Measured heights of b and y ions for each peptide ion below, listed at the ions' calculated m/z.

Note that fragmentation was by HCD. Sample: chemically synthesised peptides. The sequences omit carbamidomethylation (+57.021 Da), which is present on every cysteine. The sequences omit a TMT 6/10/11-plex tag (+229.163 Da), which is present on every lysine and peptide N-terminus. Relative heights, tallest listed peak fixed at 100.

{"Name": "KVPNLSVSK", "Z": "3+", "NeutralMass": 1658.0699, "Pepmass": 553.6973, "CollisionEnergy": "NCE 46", "peak_mz": [294.218,343.752,376.276,392.278,449.300,463.308,505.842,549.358,562.376,587.428,649.408,686.497,762.492,876.535,897.592,973.588,1072.656], "RelativeIntensity": [88,41,51,7,92,100,19,16,40,81,49,26,17,7,17,29,3], "ion": ["b1++","b2++","y1","b3++","b4++","y2","b5++","b6++","y3","b1","y4","b2","y5","y6","b4","y7","y8"]}

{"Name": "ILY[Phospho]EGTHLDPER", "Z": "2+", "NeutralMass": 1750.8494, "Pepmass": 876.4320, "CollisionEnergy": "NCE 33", "peak_mz": [175.119,343.254,401.214,456.338,516.241,562.273,629.325,676.328,699.368,766.384,789.376,828.411,867.432,885.432,924.453,986.480,1053.496,1123.539,1236.623,1296.526,1351.650,1409.610], "RelativeIntensity": [16,14,100,6,4,1,2,4,3,4,2,7,36,2,5,2,2,3,2,2,28,3], "ion": ["y1","b1","y3","b2","y4","b7++","y5","b9++","b3","y6","b11++","b4","y7","b5","y8","b6","y9","b7","b8","y10","b9","y11"]}

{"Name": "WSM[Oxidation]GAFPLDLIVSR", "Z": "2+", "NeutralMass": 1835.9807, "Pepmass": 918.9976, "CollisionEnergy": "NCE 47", "peak_mz": [175.119,262.151,361.219,416.250,474.303,503.282,587.388,650.317,702.414,707.338,778.376,912.551,925.444,1059.620,1130.657,1187.678], "RelativeIntensity": [52,18,12,34,9,19,100,3,5,6,11,9,9,3,3,11], "ion": ["y1","y2","y3","b1","y4","b2","y5","b3","y6","b4","b5","y8","b6","y9","y10","y11"]}